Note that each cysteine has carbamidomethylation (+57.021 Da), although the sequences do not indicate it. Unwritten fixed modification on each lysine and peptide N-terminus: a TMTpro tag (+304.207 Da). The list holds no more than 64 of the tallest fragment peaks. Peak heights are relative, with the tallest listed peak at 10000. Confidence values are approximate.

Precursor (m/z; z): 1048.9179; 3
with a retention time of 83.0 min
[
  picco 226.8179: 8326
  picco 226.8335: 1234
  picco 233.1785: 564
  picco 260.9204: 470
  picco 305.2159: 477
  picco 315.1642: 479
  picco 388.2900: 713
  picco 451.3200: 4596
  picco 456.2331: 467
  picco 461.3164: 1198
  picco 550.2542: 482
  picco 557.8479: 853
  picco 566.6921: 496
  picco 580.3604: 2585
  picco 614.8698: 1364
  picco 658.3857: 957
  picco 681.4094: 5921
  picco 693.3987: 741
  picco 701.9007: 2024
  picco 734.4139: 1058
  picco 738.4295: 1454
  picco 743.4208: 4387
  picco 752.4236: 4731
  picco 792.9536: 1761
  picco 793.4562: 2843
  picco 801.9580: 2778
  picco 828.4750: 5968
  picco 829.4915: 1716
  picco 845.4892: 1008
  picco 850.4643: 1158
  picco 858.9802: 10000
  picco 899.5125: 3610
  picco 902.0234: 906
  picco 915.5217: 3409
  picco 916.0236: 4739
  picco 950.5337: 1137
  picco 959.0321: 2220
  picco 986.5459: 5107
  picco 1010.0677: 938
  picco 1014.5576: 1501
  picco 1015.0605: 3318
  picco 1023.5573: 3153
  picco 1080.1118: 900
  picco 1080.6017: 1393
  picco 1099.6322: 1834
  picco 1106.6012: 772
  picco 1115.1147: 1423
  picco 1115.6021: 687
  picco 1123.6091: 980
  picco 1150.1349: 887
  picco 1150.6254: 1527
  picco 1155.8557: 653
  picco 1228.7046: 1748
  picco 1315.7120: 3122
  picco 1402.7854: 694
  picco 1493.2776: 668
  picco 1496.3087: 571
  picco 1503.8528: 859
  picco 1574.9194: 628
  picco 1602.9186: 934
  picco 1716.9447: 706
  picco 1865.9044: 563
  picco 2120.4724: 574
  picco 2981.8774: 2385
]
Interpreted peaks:
- intact tag, 305.22
- internal TVN, 315.16
- y(1), 451.32
- b(1), 461.32
- b(8)++, 557.85
- y(2), 580.36
- b(9)++, 614.87
- b(10)++, 658.39
- y(3), 681.41
- b(11)++, 701.90
- b(12)-H2O++, 743.42
- b(12)++, 752.42
- b(13)-H2O++, 792.95
- b(13)-H2O++ 13C, 793.46
- b(13)++, 801.96
- y(4), 828.48
- b(14)-NH3++, 850.46
- b(14)++, 858.98
- y(5), 899.51
- b(15)++, 915.52
- b(15)++ 13C, 916.02
- b(16)-NH3++, 950.53
- b(16)++, 959.03
- y(6), 986.55
- b(17)-H2O++, 1014.56
- b(17)-H2O++ 13C, 1015.06
- b(17)++, 1023.56
- b(18)++, 1080.11
- y(7), 1099.63
- b(19)-NH3++, 1115.11
- b(19)++, 1123.61
- b(20)-H2O++, 1150.13
- b(20)-NH3++, 1150.63
- y(9), 1315.71
- b(11), 1402.79
- b(12), 1503.85
- a(13), 1574.92
- b(13), 1602.92
- b(14), 1716.94
Possible sequences:
1. RPSLALTANSSTVNISELSAFTEK, almost certain, 99%
Modifications: only the fixed ones
Elemental formula: C125[13C]14H232N32[15N]4O45
Precursor mass error: -0.1 ppm
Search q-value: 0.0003
Neutral mass: 3143.732 Da

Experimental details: Enzyme: trypsin. The instrument was Orbitrap Fusion Lumos.